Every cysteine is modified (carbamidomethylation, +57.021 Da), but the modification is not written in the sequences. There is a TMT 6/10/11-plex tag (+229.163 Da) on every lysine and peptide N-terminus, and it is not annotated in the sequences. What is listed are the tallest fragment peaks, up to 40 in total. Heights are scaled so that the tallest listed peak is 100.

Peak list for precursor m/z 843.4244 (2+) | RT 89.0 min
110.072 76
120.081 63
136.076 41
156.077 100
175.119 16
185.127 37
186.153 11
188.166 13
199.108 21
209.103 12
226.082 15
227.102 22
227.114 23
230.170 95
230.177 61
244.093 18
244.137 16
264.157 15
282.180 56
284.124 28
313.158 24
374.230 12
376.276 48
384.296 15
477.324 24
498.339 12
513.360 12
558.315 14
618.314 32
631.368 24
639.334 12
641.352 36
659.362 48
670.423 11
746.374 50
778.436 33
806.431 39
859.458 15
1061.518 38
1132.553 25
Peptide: ICDQISDAVLDAH
Certainty: 99%
Calculated mass: 1684.8293 Da | Explained intensity: 37% | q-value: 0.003 | Specificity: one end was not made by the enzyme | Residues whose order the peaks leave open: I1-D3, S6-D7, V9-D11
Fragment assignments: 110.072 -> imm. H; 156.077 -> y1; 209.103 -> y2-H2O; 227.114 -> y2; 230.170 -> tag ion; 618.314 -> b3; 746.374 -> b4; 859.458 -> b5; 1061.518 -> b7; 1132.553 -> b8

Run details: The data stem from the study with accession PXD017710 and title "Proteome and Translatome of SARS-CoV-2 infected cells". The sample under study is from Homo sapiens. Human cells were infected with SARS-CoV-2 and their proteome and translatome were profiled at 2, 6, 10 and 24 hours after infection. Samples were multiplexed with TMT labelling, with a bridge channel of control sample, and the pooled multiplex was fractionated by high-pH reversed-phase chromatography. Sample conditions: run type: fraction series; material: cells; fraction: 2. Protease: trypsin. The peptide ions were fragmented by HCD; the mass spectrometer was Q Exactive HF.